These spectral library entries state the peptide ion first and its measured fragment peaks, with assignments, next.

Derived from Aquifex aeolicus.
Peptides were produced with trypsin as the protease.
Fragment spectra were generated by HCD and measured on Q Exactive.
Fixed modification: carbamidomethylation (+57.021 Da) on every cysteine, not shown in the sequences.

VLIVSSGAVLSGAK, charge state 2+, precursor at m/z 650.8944
156.077 9
157.133 8
169.133 31
175.119 14
185.165 67 a2
193.108 13
197.128 54
199.181 12
201.087 14
202.053 17
213.159 98 b2
215.139 8
219.080 46
221.103 43
227.175 9
228.133 9 internal-GAV
234.145 18
272.124 20
281.221 7
296.196 9
306.192 7
326.243 32 b3
332.162 24
334.187 39
347.228 9
359.029 23
362.202 16 y4
394.123 9
419.275 21
429.086 8
447.271 28
462.256 8
475.288 12 y5
495.223 7
502.245 27
507.205 8
560.355 11
577.281 10
615.333 7
644.373 58
702.418 18 y8
740.347 20
789.445 33 y9
801.400 11
802.403 13
807.436 45
825.415 9
853.427 40
865.441 10
876.478 100 y10
914.481 10
953.473 9
966.511 24
970.497 50
975.548 65 y11
1003.473 41
1004.472 60
1005.488 20
1073.525 10
1079.599 16
1083.585 48
1088.629 37 y12
1103.540 9
1150.626 11
Conf.: high, 99%

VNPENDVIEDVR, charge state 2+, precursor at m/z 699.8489
169.097 18
169.133 8
175.118 22 y1
181.060 12
183.112 10
186.123 24 a2
197.091 10 b2-17
199.106 14
214.118 33 b2
215.139 17
221.095 10
226.118 38
227.102 32
228.133 18
229.094 11
249.160 12
255.143 10
262.086 31
272.173 9
274.187 66 y2
277.153 10
288.204 13
297.155 9
315.136 8
333.123 22
341.145 10 internal-NPE
342.177 15
456.173 18 internal-PEND
484.204 11
518.259 15 y4
533.737 11
570.340 10
577.292 8
584.781 14 y10-17^2
585.312 21
585.816 22
586.307 11
593.289 100 y10^2
631.346 41 y5
730.409 23 y6
744.393 16
746.404 38
831.419 39
845.459 27
846.444 10
901.503 10
912.389 16
944.500 27
946.499 39
959.479 50 y8
965.497 21
967.404 17
971.473 35
1066.473 23
1072.580 18
1088.524 20 y9
1185.571 74 y10
Conf.: high, 99%

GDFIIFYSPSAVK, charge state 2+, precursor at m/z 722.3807
157.133 14
159.076 11
159.091 66
166.086 14
171.149 18
175.119 16
185.092 12
185.128 23
187.144 12
191.118 28
199.180 17
201.123 20
205.064 12
215.139 14
219.112 34
229.118 17
231.098 16
233.164 21
237.123 13
244.165 11
258.123 11
261.158 19
263.139 78
287.135 27
300.156 17
302.113 40 b3-18
320.124 100 b3
350.170 16
355.197 19 internal-PSAV
371.192 23
373.150 51
400.217 13
405.213 23 a4
433.207 35 b4
444.187 25
486.234 28
501.304 46 y5
521.203 14
538.228 13
557.271 12
567.275 11
588.336 34 y6
700.393 36
714.341 12
751.399 34 y7
793.418 15
816.389 20
820.382 15
825.487 11
832.473 14
885.445 26
898.466 81 y8
925.445 12 b8-18
929.475 18
933.519 33
1000.513 31
1011.549 63 y9
1046.605 18
1093.536 12
1095.578 11
1129.547 39
1159.691 12
1164.599 12
1228.619 16
Conf.: high, 99%